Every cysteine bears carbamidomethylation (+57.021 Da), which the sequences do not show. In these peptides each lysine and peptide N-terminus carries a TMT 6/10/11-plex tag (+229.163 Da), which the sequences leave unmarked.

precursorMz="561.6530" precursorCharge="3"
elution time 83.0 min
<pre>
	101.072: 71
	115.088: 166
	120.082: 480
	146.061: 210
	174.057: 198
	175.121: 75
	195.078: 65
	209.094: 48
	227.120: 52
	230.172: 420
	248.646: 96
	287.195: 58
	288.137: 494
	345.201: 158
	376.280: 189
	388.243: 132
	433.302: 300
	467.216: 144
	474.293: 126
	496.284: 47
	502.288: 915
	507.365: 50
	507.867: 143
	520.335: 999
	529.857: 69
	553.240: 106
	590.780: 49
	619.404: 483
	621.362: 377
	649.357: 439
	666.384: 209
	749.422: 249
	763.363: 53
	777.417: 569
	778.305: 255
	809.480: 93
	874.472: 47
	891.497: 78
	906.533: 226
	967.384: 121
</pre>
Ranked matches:
1. GTNFQPW[+3.9949]VSGK (high, 90%)
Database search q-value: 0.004
Ions assigned: 376.280 y1, 433.302 y2, 520.335 y3, 619.404 y4, 809.480 y5, 906.533 y6, 287.195 b1, 388.243 b2, 502.288 b3, 649.357 b4, 777.417 b5, 874.472 b6, 474.293 a3, 621.362 a4, 749.422 a5, 288.137 PW[+3.9949] internal, 101.072 immonium Q, 120.082 immonium F, 230.172 intact tag

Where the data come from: Derived from Desulfitobacterium hafniense DCB-2. Sample details: strain: DCB-2; material: cells; extract: OFF-Gel peptide fraction; fraction: 12. Digest: trypsin. Setup: Orbitrap Fusion Lumos, HCD.